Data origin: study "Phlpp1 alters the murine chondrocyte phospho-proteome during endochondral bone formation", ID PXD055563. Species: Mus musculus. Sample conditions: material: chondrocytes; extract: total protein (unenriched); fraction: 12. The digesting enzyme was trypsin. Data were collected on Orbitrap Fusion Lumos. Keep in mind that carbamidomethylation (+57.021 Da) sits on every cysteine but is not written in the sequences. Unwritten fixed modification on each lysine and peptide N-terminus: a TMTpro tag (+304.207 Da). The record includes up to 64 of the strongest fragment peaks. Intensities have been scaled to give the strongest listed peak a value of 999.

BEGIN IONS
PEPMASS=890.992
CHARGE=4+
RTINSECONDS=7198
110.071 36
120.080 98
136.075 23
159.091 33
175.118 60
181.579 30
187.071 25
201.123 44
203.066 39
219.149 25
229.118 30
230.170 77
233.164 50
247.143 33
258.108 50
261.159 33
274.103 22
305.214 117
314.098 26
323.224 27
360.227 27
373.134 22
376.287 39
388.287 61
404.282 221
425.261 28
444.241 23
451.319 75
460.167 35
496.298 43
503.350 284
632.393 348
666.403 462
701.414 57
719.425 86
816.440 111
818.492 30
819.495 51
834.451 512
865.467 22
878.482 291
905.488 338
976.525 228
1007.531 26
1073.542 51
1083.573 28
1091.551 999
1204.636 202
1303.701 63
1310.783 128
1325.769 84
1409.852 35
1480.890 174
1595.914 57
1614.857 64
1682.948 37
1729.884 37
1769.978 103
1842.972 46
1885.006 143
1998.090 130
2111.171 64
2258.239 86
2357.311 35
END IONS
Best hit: VVESDAADIVFLIDSSDAVKPDGIAHIR
Assignment confidence: very high
Mods: only the fixed ones
Elemental formula: C146[13C]14H260N36[15N]4O50
Monoisotopic mass: 3559.9383 Da
Explained intensity: 88%
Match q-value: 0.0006
From protein: Collagen alpha-3(VI) chain (Col6a3, E9PWQ3)
Observed mass: 3559.939 Da
Peptide ends: one end was not made by the enzyme
Residues the ladder does not order: P21-D22, G23-I24, H26-I27
Identified fragments: 175.12 -> y1+; 425.26 -> y3+; 496.30 -> y4+; 666.40 -> y6+; 878.48 -> y8+; 1310.78 -> y9+; 1409.85 -> y10+; 1480.89 -> y11+; 1595.91 -> y12+; 1682.95 -> y13+; 1769.98 -> y14+; 1885.01 -> y15+; 1998.09 -> y16+; 2111.17 -> y17+; 2258.24 -> y18+; 2357.31 -> y19+; 404.28 -> b1+; 503.35 -> b2+; 632.39 -> b3+; 719.43 -> b4+; 834.45 -> b5+; 905.49 -> b6+; 976.53 -> b7+; 1091.55 -> b8+; 1204.64 -> b9+; 1303.70 -> b10+; 701.41 -> b4-H2O+; 816.44 -> b5-H2O+; 1073.54 -> b8-H2O+; 376.29 -> a1+; 187.07 -> internal-DA; 201.12 -> internal-VE-CO; 203.07 -> internal-SD; 219.15 -> internal-VF-CO; 229.12 -> internal-VE; 233.16 -> internal-FL-CO; 247.14 -> internal-VF; 258.11 -> internal-DAA; 261.16 -> internal-FL; 274.10 -> internal-SDA; 360.23 -> internal-IVF; 373.13 -> internal-DAAD; 110.07 -> imm(H); 120.08 -> imm(F); 305.21 -> cleaved tag